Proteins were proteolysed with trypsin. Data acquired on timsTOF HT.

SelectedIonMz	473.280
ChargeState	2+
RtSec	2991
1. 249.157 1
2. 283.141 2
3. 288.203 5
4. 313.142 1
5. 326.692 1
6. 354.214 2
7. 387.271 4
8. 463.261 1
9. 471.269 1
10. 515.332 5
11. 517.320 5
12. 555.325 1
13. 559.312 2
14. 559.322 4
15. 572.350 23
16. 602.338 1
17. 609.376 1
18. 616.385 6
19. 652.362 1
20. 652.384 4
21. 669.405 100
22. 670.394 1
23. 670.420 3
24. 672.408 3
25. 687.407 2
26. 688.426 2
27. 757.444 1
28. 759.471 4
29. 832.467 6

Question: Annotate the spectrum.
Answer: 249.157 -> a2, 283.141 -> PGQ internal, 288.203 -> y2, 326.692 -> y6-NH3 2+, 387.271 -> y3, 515.332 -> y4, 555.325 -> y5-NH3, 572.350 -> y5, 652.384 -> y6-NH3, 669.405 -> y6, 832.467 -> y7

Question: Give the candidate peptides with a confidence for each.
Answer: IYPGQVLR (confident)